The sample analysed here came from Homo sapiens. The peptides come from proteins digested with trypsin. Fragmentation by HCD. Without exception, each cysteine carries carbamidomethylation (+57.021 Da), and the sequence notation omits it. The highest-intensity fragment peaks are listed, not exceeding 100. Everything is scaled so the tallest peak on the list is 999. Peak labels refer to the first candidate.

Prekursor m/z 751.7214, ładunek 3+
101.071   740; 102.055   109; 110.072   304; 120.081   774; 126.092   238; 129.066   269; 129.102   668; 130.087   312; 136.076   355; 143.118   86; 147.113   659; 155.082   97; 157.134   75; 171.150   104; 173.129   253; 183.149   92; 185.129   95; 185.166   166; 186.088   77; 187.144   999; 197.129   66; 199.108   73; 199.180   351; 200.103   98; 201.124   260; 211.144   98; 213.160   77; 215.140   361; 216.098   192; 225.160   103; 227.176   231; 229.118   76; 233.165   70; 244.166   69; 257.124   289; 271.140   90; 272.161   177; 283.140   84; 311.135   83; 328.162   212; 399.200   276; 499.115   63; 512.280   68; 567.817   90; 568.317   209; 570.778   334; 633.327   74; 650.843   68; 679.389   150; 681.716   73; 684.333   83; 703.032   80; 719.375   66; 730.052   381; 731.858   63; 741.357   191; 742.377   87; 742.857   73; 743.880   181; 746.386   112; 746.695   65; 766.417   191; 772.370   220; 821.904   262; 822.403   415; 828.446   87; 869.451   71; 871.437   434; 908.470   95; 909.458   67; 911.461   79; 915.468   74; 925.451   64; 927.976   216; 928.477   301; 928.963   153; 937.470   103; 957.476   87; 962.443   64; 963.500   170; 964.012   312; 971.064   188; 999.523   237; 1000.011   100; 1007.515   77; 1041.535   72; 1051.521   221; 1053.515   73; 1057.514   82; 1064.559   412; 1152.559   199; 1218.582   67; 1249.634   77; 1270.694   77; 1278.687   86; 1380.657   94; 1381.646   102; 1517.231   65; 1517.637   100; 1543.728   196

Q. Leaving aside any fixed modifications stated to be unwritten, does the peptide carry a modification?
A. No, none to report.

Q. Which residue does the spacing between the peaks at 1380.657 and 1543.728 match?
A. Observed difference: 163.071. Matching residue: tyrosine (Y). Residue mass: 163.063.

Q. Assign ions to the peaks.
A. {"147.113": "y1", "679.389": "y6", "937.470": "y8", "1051.521": "y9", "1152.559": "y10", "633.327": "y11²⁺", "1380.657": "y12", "1543.728": "y13", "772.370": "y13²⁺", "821.904": "y14²⁺", "871.437": "y15²⁺", "927.976": "y16²⁺", "963.500": "y17²⁺", "129.066": "b2", "257.124": "b3", "328.162": "b4", "399.200": "b5", "512.280": "b6", "129.102": "y1-H2O", "130.087": "y1-NH3", "201.124": "y2-NH3", "311.135": "b4-NH3", "101.071": "a2", "271.140": "AQA internal", "102.055": "E immonium", "120.081": "F immonium", "136.076": "Y immonium", "822.403": "y14²⁺ 13C", "928.477": "y16²⁺ 13C"}

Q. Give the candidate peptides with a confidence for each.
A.
1. GAQAAIVVYDITNEESFARAK: very strong